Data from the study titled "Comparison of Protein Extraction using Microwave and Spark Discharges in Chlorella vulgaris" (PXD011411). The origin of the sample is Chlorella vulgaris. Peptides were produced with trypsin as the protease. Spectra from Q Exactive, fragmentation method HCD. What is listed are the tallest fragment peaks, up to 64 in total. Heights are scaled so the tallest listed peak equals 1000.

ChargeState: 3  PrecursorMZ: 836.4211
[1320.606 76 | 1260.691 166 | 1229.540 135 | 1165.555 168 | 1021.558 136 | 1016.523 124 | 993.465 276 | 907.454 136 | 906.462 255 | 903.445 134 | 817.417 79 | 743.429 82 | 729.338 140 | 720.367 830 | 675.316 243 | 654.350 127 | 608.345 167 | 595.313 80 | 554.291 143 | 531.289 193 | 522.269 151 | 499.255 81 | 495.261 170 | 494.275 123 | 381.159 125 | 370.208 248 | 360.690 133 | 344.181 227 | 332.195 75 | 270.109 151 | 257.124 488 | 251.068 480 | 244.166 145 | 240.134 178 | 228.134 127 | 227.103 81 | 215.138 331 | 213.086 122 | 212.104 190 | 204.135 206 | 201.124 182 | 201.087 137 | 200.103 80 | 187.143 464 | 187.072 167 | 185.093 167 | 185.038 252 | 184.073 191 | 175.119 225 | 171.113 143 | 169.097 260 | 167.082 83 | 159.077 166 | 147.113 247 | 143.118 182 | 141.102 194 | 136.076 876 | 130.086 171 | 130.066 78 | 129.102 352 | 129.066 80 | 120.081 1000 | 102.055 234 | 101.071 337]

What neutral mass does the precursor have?
2506.241 Da. Working: subtract the proton mass 1.00728 from the m/z, then multiply by 3.

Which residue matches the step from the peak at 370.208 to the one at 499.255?
A gap of 129.047 fits glutamate (E), residue mass 129.043.

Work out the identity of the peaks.
147.113 → y(1)
204.135 → y(2)
332.195 → y(3)
495.261 → y(4)
608.345 → y(5)
1021.558 → y(9)
1260.691 → y(12)
129.066 → b(1)
257.124 → b(2)
370.208 → b(3)
499.255 → b(4)
729.338 → b(6)
129.102 → y(1)-H2O
130.086 → y(1)-NH3
817.417 → y(16)-NH3^2
1229.540 → b(11)-H2O
101.071 → a(1)
240.134 → internal PAA
554.291 → internal PAASLN
102.055 → imm. E
120.081 → imm. F
136.076 → imm. Y

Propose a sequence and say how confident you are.
* [Carbamidomethyl]-AQIEETQGADFPAASLNVIYQGK: 85%